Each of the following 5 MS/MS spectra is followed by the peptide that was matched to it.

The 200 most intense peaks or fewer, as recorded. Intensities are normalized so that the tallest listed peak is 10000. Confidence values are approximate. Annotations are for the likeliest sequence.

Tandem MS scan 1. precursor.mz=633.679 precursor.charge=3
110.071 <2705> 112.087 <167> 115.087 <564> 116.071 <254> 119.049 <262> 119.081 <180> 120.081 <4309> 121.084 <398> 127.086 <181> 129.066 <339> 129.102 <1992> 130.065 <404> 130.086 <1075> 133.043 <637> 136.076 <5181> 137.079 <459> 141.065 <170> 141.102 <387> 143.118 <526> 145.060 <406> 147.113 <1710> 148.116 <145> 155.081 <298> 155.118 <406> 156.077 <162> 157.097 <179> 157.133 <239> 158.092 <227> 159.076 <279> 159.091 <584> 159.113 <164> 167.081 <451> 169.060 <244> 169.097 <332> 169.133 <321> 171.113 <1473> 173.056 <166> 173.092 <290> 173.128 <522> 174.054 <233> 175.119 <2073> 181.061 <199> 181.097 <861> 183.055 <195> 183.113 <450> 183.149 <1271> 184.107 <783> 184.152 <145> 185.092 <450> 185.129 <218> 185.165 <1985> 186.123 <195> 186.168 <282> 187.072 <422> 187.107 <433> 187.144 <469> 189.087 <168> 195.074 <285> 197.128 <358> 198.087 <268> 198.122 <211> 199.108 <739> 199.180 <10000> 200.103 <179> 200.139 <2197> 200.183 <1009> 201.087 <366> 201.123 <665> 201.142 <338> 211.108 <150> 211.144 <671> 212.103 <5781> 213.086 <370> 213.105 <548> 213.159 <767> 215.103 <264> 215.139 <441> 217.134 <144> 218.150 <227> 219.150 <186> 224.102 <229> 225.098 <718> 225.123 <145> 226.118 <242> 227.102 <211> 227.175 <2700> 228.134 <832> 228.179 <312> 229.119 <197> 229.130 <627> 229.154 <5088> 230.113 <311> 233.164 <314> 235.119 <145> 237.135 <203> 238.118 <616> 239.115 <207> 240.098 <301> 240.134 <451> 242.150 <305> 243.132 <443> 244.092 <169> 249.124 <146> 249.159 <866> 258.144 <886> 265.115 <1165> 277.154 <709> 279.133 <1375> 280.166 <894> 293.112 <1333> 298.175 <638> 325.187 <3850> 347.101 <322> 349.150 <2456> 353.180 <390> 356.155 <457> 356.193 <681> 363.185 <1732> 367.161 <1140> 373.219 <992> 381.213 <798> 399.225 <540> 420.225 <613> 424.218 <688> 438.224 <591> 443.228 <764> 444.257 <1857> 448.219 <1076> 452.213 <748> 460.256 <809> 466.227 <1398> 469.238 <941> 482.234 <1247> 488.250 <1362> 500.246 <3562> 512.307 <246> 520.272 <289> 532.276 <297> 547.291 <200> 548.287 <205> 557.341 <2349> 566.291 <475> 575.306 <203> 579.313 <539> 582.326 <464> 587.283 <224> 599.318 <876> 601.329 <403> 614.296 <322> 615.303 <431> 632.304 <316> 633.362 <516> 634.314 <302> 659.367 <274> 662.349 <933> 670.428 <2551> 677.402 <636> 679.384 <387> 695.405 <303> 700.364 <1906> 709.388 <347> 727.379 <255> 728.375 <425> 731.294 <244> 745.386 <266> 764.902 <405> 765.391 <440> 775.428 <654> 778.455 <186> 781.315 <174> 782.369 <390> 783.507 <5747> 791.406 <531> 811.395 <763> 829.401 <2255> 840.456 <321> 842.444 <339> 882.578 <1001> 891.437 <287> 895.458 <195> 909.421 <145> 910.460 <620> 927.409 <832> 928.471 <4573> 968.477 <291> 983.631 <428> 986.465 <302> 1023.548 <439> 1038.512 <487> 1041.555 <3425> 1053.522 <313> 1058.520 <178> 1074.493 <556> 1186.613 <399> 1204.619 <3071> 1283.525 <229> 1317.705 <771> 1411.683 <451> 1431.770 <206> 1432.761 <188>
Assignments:
ion	m/z
y_1 +K	147.113
y_3 +SE	363.185
y_4 +H	500.246
y_5 +V	599.318
y_6 +T	700.364
y_7 +E	829.401
y_8 +V	928.471
y_9 +I	1041.555
y_10 +Y	1204.619
y_11 +L	1317.705
y_13(2+) +PN	764.902
b_2 +LL	227.175
b_6	582.326
b_7 +L	695.405
y_1-H2O	129.102
y_1-NH3	130.086
y_2-H2O	258.144
y_3-H2O(2+)	173.092
y_4-H2O	482.234
y_7-H2O	811.395
y_8-H2O	910.460
y_9-H2O	1023.548
y_10-H2O	1186.613
b_7-H2O	677.402
b_8-H2O	840.456
a_2	199.180
internal PNL	325.187
internal GSPN	356.155
internal PNLY	488.250
H immonium	110.071
Y immonium	136.076
Y immonium M+1	137.079
y_1 M+1	148.116
a_2 M+1	200.183
b_2 M+1	228.179
Plausible peptides: {"LLGSPNLYIVETVHSEK": "99%"}
Theoretical neutral mass: 1898.0149 Da
Protein: Pyridoxal phosphate homeostasis protein (LOC118270756, A0A2H1WHM4)
Species: Spodoptera frugiperda
Order not shown by the fragments: G3-S4, P5-N6, S15-E16

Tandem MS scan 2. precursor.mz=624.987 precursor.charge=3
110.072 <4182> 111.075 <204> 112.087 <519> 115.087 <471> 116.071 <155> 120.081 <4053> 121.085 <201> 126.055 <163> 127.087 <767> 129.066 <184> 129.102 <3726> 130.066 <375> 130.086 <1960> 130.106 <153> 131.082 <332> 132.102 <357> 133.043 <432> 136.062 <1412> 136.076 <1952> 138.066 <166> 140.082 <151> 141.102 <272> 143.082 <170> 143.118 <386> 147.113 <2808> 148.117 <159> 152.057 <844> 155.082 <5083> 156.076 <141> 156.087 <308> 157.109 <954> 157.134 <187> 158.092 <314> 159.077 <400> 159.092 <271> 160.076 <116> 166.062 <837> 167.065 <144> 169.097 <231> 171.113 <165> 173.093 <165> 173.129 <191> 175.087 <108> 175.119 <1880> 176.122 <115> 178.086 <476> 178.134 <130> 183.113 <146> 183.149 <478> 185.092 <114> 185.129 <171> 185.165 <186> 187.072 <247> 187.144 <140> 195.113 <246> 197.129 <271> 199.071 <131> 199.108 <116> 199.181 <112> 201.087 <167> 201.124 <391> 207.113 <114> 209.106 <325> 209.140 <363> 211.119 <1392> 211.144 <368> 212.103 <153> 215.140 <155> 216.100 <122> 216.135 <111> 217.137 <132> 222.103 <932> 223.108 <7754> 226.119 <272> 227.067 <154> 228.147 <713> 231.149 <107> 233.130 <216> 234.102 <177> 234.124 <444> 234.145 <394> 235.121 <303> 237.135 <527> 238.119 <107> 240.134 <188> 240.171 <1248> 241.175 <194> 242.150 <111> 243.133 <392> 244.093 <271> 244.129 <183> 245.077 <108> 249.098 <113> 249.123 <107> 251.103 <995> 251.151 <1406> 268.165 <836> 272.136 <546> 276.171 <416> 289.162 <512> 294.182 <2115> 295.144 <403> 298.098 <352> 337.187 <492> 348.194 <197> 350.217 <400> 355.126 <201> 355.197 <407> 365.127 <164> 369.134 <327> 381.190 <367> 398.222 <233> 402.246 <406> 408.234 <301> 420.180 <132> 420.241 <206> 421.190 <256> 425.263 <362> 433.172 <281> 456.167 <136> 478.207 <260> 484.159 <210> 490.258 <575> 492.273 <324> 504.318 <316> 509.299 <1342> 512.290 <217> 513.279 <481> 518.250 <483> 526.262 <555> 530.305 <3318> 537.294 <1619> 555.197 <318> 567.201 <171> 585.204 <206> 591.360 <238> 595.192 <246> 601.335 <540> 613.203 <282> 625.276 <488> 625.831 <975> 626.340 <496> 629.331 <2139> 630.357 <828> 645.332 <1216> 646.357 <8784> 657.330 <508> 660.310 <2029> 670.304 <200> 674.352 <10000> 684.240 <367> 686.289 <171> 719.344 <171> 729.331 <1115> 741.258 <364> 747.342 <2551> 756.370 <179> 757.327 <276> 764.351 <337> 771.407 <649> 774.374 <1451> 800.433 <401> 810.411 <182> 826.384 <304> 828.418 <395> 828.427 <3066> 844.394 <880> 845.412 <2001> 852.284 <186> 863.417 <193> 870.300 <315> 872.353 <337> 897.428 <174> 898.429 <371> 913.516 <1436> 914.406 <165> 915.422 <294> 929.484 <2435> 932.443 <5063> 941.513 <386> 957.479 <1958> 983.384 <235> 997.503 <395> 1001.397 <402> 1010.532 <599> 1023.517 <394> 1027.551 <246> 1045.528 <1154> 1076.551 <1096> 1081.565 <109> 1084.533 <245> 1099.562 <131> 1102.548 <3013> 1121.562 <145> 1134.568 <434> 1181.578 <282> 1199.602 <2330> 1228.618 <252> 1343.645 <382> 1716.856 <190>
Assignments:
ion	m/z
y_1 +R	175.119
y_2 +N	289.162
y_3 +L	402.246
y_4 +Q	530.305
y_5 +D	645.332
y_6 +E	774.374
y_7 +A	845.412
y_8 +S	932.443
y_9 +I	1045.528
y_10 +G	1102.548
y_11 +P	1199.602
y_15	1716.856
b_4	537.294
b_5 +H	674.352
b_6 +P	771.407
b_7 +G	828.427
b_8 +I	941.513
b_11 +SAE	1228.618
b_12 +D	1343.645
y_1-H2O	157.109
y_1-NH3	158.092
y_2-NH3	272.136
y_4-NH3	513.279
y_6-H2O	756.370
y_8-NH3	915.422
y_10-H2O	1084.533
b_2-NH3	237.135
b_5-NH3	657.330
b_9-H2O	1010.532
b_10-H2O	1081.565
a_4	509.299
a_5	646.357
a_7	800.433
a_8	913.516
internal PGI	268.165
internal PGIS	355.197
internal PPW	381.190
internal PPWH	518.250
H immonium	110.072
R-NH3 immonium	112.087
W immonium	159.092
H immonium M+1	111.075
y_1 M+1	176.122
Plausible peptides: {"RPPWHPGISAEDQLNR": "99%"}
Theoretical neutral mass: 1871.9391 Da
Protein: Large subunit GTPase 1 homolog (LOC118272615, A0A9R0EML1)
Species: Spodoptera frugiperda
Order not shown by the fragments: P2-W4

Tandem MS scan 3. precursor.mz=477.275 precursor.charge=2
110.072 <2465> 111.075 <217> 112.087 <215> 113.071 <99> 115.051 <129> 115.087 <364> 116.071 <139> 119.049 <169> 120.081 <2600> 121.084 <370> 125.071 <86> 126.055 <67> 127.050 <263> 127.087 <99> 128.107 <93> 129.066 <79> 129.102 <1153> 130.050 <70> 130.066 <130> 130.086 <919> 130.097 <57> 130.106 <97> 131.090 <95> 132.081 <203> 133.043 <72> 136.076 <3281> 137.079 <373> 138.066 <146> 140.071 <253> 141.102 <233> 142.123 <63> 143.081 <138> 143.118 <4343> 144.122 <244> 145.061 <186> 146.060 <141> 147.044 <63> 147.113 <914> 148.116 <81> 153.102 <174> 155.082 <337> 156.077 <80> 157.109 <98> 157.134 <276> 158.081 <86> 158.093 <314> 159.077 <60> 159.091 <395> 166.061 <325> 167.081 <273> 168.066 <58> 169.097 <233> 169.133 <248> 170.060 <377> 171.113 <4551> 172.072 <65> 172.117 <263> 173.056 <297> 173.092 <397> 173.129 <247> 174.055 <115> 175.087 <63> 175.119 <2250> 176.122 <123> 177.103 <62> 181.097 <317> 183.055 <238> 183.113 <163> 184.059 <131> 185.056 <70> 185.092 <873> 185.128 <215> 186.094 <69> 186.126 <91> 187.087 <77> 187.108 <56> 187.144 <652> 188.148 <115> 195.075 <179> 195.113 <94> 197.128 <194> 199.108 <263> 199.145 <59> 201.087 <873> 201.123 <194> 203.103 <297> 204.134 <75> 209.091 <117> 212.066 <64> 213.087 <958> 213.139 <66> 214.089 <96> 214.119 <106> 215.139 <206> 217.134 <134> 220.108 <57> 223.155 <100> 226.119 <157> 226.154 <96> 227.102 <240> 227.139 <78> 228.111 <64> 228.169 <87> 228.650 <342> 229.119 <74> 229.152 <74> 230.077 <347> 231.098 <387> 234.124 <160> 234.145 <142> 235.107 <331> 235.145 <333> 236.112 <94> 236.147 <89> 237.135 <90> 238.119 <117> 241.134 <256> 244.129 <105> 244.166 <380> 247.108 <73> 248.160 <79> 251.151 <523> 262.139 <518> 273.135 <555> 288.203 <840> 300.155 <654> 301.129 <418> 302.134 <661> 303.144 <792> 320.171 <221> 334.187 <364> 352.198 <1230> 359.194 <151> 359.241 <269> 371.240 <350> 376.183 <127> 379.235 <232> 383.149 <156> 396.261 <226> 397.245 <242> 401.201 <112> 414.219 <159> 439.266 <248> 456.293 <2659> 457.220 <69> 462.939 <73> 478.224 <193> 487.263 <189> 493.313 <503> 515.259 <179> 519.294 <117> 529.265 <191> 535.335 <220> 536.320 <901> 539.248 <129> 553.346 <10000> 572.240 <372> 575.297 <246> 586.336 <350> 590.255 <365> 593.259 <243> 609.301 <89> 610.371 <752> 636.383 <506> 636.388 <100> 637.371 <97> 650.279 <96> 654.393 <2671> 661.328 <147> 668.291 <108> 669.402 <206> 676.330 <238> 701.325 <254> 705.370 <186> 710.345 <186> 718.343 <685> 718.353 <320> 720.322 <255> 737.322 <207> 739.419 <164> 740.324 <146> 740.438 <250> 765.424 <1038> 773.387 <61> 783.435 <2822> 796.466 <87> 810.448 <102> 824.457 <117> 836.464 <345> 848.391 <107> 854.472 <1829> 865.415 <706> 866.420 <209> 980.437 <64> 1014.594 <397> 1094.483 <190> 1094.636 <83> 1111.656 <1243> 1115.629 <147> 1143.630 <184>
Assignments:
ion	m/z
y_1 +R	175.119
y_2 +L	288.203
y_3 +A	359.241
y_4 +P	456.293
y_4(2+)	228.650
y_5 +P	553.346
y_6 +T	654.393
y_7 +E	783.435
y_8 +A	854.472
b_2 +VA	171.113
b_3 +E	300.155
b_4 +T	401.201
y_1-H2O	157.109
y_1-NH3	158.093
y_4-NH3	439.266
y_5-NH3	536.320
y_6-H2O	636.383
y_6-NH3	637.371
y_7-H2O	765.424
y_8-H2O	836.464
b_2-H2O	153.102
a_2	143.118
internal PA-CO	141.102
internal AL-CO	157.134
internal PA	169.097
internal AE-CO	173.092
internal TP-H2O	181.097
internal AL	185.128
internal PP	195.113
internal TP	199.108
internal AE	201.087
internal ET-CO	203.103
internal ET-H2O	213.087
internal ET	231.098
internal AET	302.134
internal PPAL	379.235
R-NH3 immonium	112.087
a_2 M+1	144.122
b_2 M+1	172.117
y_1 M+1	176.122
internal ET-H2O M+1	214.089
y_4(2+) M+1	229.152
Plausible peptides: {"VAETPPALR": "99%"}
Theoretical neutral mass: 952.5342 Da
Order not shown by the fragments: none

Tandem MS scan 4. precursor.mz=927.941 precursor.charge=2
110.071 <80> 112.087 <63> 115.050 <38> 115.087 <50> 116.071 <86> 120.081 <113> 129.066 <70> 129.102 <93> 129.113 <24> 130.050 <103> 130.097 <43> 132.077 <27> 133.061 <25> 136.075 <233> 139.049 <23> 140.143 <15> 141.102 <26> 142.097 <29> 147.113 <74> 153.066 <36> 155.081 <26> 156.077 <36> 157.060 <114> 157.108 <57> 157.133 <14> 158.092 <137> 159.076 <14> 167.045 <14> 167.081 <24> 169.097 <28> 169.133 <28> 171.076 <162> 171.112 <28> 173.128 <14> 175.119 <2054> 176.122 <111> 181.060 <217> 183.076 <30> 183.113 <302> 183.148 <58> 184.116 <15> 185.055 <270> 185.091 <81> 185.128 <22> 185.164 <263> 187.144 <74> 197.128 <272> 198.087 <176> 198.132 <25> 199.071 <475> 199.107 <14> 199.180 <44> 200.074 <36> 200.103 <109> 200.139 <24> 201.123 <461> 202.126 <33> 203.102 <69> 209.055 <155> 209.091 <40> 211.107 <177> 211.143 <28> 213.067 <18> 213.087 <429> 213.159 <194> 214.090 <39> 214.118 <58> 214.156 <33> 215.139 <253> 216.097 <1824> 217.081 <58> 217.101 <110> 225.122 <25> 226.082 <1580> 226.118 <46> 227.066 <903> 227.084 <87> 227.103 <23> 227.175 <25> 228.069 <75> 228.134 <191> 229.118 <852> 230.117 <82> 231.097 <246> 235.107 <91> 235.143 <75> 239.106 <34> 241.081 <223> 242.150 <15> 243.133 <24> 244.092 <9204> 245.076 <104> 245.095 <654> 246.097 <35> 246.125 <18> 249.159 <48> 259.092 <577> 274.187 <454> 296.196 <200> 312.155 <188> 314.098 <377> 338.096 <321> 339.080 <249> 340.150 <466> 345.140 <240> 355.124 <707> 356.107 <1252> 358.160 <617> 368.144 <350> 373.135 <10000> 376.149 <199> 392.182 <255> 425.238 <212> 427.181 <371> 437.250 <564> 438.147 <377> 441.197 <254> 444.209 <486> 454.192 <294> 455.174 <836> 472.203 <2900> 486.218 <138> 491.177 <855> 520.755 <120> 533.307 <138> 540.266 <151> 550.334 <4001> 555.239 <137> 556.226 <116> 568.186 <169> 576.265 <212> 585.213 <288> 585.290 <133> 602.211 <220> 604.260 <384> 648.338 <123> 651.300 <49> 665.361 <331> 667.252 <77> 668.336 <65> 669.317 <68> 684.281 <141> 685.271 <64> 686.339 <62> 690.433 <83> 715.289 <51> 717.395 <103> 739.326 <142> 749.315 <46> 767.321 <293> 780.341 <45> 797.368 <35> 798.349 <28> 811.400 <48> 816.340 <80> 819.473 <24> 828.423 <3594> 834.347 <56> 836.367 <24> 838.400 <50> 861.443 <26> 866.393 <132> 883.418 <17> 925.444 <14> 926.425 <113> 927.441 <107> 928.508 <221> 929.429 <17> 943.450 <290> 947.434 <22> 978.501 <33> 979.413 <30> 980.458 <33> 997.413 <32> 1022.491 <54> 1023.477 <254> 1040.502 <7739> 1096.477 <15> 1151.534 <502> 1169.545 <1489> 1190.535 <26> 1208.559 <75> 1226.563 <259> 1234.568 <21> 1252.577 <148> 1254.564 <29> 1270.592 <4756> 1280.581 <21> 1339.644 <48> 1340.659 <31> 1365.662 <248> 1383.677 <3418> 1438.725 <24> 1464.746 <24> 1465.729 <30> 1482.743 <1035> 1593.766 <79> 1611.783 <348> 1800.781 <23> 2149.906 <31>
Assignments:
ion	m/z
y_1 +R	175.119
y_2 +V	274.187
y_3 +Y	437.250
y_4 +L	550.334
y_5 +D	665.361
y_6 +Y	828.423
y_7 +D	943.450
y_8 +P	1040.502
y_8(2+)	520.755
y_9 +E	1169.545
y_10 +T	1270.592
y_11 +I	1383.677
y_12 +V	1482.743
y_13 +E	1611.783
b_2 +NE	244.092
b_3 +E	373.135
b_4 +V	472.203
b_5 +I	585.290
b_6 +T	686.339
y_1-H2O	157.108
y_1-NH3	158.092
y_4-NH3	533.307
y_5-NH3	648.338
y_6-NH3	811.400
y_7-H2O	925.444
y_8-H2O	1022.491
y_8-NH3	1023.477
y_9-H2O	1151.534
y_9-H2O(2+)	576.265
y_10-H2O	1252.577
y_11-H2O	1365.662
y_12-H2O	1464.746
y_12-NH3	1465.729
y_13-H2O	1593.766
b_2-H2O	226.082
b_2-NH3	227.066
b_3-H2O	355.124
b_3-NH3	356.107
b_4-H2O	454.192
b_4-NH3	455.174
b_7-H2O	797.368
b_7-NH3	798.349
a_2	216.097
a_3	345.140
a_4	444.209
internal PD-CO	185.091
internal VI-CO	185.164
internal IT-CO	187.144
internal IT-H2O	197.128
internal EP-CO	199.107
internal EV-CO	201.123
internal TE-CO	203.102
internal EP-H2O	209.091
internal EV-H2O	211.107
internal PD	213.087
internal VI	213.159
internal IT	215.139
internal EP	227.103
internal EV	229.118
internal TE	231.097
internal EE-H2O	241.081
internal EE	259.092
internal EEV-H2O	340.150
internal EEV	358.160
internal PDY	376.149
internal YDL	392.182
internal PDYD	491.177
internal PDYDL	604.260
internal PDYDLY	767.321
R-NH3 immonium	112.087
R immonium	129.113
Y immonium	136.075
y_1 M+1	176.122
internal IT-H2O M+1	198.132
internal EV-CO M+1	202.126
internal PD M+1	214.090
a_2 M+1	217.101
b_2-H2O M+1	227.084
b_2 M+1	245.095
b_2 M+2	246.097
Plausible peptides: {"NEEVITEPDYDLYVR": "99%"}
Theoretical neutral mass: 1853.8683 Da
Protein: Protein catecholamines up (LOC118273493, A0A2H1WFG2)
Species: Spodoptera frugiperda
Order not shown by the fragments: N1-E2

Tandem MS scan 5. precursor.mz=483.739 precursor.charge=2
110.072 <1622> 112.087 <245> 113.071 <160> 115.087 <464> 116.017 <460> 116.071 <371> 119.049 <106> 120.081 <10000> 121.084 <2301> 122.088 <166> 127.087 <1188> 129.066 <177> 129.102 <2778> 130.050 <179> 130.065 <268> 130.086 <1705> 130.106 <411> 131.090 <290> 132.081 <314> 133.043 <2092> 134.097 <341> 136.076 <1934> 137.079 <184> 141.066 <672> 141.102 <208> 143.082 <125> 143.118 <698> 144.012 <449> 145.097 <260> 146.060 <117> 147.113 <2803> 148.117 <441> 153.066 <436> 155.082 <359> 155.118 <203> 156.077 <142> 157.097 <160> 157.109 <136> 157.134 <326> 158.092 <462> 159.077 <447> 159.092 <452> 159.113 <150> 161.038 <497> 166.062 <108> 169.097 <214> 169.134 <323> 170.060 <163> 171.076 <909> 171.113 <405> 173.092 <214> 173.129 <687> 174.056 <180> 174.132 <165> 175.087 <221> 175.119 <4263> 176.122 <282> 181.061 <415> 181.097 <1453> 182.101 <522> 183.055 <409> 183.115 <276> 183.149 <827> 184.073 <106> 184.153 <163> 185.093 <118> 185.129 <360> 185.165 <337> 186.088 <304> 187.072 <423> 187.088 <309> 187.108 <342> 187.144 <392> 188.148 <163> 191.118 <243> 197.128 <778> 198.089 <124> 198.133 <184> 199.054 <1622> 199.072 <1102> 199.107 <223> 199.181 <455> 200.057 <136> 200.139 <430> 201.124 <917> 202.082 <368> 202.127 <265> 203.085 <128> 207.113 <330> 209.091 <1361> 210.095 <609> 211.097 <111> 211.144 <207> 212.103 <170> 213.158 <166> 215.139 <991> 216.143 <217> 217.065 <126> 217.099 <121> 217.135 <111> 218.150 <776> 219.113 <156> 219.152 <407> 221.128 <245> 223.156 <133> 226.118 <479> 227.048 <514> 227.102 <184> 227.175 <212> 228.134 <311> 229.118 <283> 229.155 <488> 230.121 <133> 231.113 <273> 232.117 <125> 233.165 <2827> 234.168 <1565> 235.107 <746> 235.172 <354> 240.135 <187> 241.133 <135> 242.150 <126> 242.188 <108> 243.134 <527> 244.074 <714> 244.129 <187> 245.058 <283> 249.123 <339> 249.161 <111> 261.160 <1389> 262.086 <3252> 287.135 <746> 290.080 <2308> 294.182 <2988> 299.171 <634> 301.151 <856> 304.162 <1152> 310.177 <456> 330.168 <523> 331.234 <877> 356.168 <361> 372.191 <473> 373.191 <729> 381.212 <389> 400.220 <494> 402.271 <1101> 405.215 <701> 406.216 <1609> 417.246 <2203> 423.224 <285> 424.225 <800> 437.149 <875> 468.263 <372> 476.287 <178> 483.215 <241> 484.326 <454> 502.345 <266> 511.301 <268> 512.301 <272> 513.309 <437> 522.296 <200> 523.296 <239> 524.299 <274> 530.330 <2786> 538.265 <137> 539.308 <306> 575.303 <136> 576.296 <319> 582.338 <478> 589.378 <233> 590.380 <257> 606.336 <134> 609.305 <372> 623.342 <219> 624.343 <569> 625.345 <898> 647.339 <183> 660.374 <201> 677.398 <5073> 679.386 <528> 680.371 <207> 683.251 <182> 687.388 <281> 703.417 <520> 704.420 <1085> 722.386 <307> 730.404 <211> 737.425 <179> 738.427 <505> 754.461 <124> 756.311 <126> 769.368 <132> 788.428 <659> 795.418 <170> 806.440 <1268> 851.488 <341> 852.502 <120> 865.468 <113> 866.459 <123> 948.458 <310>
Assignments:
ion	m/z
y_1 +R	175.119
y_2 +E	304.162
y_3 +I	417.246
y_4 +L	530.330
y_5 +F	677.398
y_6 +E	806.440
b_2 +C[Carbamidomethyl]E	290.080
b_3 +F	437.149
y_1-H2O	157.109
y_1-NH3	158.092
y_2-NH3	287.135
y_3-NH3	400.220
y_4-NH3	513.309
y_5-NH3	660.374
y_6-H2O	788.428
a_1	133.043
a_2	262.086
R-NH3 immonium	112.087
F immonium	120.081
F immonium M+1	121.084
F immonium M+2	122.088
y_1 M+1	176.122
Plausible peptides: {"C[Carbamidomethyl]EFLIER": "99%"}
Theoretical neutral mass: 965.4641 Da
Order not shown by the fragments: none

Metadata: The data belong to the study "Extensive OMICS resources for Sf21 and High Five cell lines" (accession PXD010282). Organisms in this study: Spodoptera frugiperda and Trichoplusia ni. Enzymatic digestion was performed using trypsin. These are deconvoluted peaks, so an ion of higher charge, the precursor included, can appear at its 1+ m/z.